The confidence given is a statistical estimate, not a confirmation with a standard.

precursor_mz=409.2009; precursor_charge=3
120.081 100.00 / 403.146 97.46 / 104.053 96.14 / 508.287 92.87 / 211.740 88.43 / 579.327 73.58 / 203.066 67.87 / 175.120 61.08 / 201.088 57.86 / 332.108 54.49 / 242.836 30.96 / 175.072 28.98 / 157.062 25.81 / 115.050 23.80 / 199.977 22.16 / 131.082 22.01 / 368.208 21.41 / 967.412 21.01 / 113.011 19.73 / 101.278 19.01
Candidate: SDEAIMASFVR (0.99)
Modified residues: none
Elemental formula: C52H84N14O18S
Monoisotopic mass: 1224.5809 Da
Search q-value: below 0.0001
From protein: Surfactin synthase subunit 1 (srfAA, P27206)
Residues: 1147-1157
Protein's organism: Bacillus subtilis
Residues the ladder does not order: S1-D2, I5-M6, S8-V10
Peak identities: 175.120 = y1; 508.287 = y4; 579.327 = y5; 203.066 = b2; 332.108 = b3; 403.146 = b4; 175.072 = a2; 201.088 = internal EA; 104.053 = M immonium; 120.081 = F immonium

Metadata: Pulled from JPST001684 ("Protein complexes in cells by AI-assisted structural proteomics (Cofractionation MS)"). Organism: Bacillus subtilis subsp. subtilis str. 168. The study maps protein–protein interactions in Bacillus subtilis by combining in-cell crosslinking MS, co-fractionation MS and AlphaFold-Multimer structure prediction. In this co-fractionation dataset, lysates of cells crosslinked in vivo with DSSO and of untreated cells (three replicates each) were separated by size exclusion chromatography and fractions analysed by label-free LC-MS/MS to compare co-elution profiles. Recorded for this sample: strain: 168. Protease for the digest: trypsin. Spectrometer: Q Exactive.